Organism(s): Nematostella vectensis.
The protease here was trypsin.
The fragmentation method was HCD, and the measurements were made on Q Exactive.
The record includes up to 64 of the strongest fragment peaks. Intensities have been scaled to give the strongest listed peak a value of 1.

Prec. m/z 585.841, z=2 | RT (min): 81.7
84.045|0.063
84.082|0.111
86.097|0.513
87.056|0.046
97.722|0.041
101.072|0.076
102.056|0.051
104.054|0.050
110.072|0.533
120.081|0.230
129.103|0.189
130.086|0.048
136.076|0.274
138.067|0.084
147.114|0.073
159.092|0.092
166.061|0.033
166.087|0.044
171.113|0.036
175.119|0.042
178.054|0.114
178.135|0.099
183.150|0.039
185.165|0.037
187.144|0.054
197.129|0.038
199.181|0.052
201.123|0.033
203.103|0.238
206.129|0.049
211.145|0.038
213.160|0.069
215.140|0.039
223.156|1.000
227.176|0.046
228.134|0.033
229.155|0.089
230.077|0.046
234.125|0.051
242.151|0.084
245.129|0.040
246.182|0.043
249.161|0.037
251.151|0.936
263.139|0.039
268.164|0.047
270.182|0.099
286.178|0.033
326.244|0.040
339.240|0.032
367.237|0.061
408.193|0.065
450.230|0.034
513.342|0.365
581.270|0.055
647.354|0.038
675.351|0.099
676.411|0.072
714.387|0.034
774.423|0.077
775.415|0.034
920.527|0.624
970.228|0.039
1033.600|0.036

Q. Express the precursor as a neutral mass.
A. 1169.667 Da, i.e. (m/z − 1.00728) × 2.

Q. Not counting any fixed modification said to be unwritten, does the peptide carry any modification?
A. The answer is no.

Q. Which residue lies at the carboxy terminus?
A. That is lysine (K).

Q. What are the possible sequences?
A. HLPFYPGLVK
Confidence in the match: near certain, 99%

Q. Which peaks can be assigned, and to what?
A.
m/z 223.156: a2
m/z 251.151: b2
m/z 920.527: y8
m/z 110.072: immonium H
m/z 86.097: immonium L/I
m/z 513.342: y5
m/z 136.076: immonium Y
m/z 120.081: immonium F
m/z 129.103: y1-H2O
m/z 84.082: immonium K-NH3
m/z 270.182: int(GLV)
m/z 675.351: int(PFYPGL)
m/z 229.155: y2-NH3
m/z 147.114: y1
m/z 676.411: y6
m/z 213.160: int(LV)
m/z 408.193: int(PFY)
m/z 367.237: int(PGLV)
m/z 130.086: y1-NH3
m/z 268.164: int(PGL)
m/z 246.182: y2
m/z 245.129: int(PF)
m/z 183.150: int(LP-CO)
m/z 211.145: int(LP)
m/z 185.165: int(LV-CO)
m/z 171.113: int(GL)
m/z 1033.600: y9

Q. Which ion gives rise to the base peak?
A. mz=223.156; ion=a2; description=the first 2 residues (HL), charge 1+, minus CO

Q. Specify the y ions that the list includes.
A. y1, y2, y5, y6, y8 and y9.

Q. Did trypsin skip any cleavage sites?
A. No missed sites.